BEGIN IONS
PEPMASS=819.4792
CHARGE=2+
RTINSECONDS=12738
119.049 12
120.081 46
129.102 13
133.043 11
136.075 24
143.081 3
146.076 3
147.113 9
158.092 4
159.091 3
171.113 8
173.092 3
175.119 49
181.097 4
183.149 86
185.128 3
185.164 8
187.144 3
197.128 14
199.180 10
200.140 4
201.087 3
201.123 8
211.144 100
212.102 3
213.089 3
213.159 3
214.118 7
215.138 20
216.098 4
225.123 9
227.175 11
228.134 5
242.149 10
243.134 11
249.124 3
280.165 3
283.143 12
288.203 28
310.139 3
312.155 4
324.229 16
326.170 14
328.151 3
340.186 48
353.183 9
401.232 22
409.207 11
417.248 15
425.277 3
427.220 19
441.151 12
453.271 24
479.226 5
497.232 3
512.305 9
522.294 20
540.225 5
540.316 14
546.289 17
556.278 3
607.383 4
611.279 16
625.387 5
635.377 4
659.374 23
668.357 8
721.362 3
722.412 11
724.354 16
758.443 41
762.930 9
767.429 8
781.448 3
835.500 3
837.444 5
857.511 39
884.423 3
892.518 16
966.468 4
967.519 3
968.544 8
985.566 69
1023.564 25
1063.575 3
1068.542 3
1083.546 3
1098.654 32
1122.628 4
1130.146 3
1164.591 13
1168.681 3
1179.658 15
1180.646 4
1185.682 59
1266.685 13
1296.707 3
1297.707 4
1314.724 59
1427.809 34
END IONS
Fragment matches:
175.119,y1+ +R
288.203,y2+ +L
417.248,y3+ +E
546.289,y4+ +E
659.374,y5+ +L
758.443,y6+ +V
857.511,y7+ +V
985.566,y8+ +Q
1098.654,y9+ +I
1185.682,y10+ +S
1314.724,y11+ +E
1427.809,y12+ +L
762.930,y13++ +P
211.144,b2+ +LP
324.229,b3+ +L
453.271,b4+ +E
781.448,b7+ +SIQ
158.092,y1-NH3+
968.544,y8-NH3+
1296.707,y11-H2O+
1297.707,y11-NH3+
522.294,b5-H2O+
635.377,b6-H2O+
183.149,a2+
425.277,a4+
185.164,int. VL-CO
200.140,int. QV-CO
201.123,int. SI
213.159,int. VL
215.138,int. LE-CO
225.123,int. LE-H2O
228.134,int. QV
242.149,int. IQ
243.134,int. LE
340.186,int. PLE
427.220,int. PLES
Possible identities:
1. LPLESIQVVLEELR	almost certain, 99%
Mods: none | Formula: C74H128N18O23 | Theoretical neutral mass: 1636.9400 Da | Share of listed intensity explained: 63% | Bond coverage: 13 of 13 | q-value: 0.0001 | Protein: Vacuolar protein-sorting-associated protein 25 (VPS25, A0A674GLY9) | Taxon: Taeniopygia guttata | Neutral mass: 1636.944 Da

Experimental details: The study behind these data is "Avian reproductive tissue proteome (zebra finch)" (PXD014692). The sample comes from Taeniopygia guttata. The sample: run type: fraction series; extract: RIPA buffer protein extract, SDS-PAGE in-gel tryptic digest. Proteins were cut into peptides with trypsin. These are HCD spectra acquired on Q Exactive.